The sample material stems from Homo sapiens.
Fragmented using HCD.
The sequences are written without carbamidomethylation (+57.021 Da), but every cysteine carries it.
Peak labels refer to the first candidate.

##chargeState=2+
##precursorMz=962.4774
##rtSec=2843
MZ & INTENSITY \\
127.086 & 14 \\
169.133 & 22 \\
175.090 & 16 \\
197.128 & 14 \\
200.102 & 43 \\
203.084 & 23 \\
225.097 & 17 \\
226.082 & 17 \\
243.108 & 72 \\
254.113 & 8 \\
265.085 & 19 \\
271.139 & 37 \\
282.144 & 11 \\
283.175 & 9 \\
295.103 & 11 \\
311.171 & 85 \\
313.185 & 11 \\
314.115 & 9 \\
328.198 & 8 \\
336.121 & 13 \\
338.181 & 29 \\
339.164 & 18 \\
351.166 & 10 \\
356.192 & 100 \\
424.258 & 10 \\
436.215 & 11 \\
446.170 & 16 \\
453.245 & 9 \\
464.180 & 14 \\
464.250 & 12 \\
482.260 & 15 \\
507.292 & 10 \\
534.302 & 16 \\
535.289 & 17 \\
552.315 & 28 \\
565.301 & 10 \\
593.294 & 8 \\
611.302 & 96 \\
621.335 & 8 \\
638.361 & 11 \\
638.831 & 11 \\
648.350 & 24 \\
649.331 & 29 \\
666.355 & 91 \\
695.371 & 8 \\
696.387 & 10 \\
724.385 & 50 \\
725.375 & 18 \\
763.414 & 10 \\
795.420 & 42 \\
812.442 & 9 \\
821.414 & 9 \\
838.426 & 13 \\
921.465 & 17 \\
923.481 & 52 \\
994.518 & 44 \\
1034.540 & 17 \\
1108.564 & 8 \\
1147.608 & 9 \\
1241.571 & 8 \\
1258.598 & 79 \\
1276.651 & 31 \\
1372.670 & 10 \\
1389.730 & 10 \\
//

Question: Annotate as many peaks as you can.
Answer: y(2) 265.085 | y(3) 336.121 | y(4) 464.180 | y(12) 1258.598 | b(2) 243.108 | b(3) 356.192 | b(4) 453.245 | b(5) 552.315 | b(6) 666.355 | b(7) 763.414 | b(11) 1147.608 | b(12) 1276.651 | b(13) 1389.730 | y(4)-H2O 446.170 | y(12)-NH3 1241.571 | b(2)-H2O 225.097 | b(2)-NH3 226.082 | b(3)-H2O 338.181 | b(3)-NH3 339.164 | b(4)-NH3 436.215 | b(5)-H2O 534.302 | b(5)-NH3 535.289 | b(6)-H2O 648.350 | b(6)-NH3 649.331 | a(3) 328.198 | a(6) 638.361 | internal PV-CO 169.133 | internal AM-CO 175.090 | internal PV 197.128 | internal AQ 200.102 | internal AM 203.084 | internal AQA 271.139 | internal PPS 282.144 | internal PVN 311.171 | internal IAQ 313.185 | internal NLPV 424.258 | internal PPSSL 482.260 | internal PPSSLE 611.302

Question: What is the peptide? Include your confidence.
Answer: QNLPVNPPSSLEIAQAMD (confidence 99%)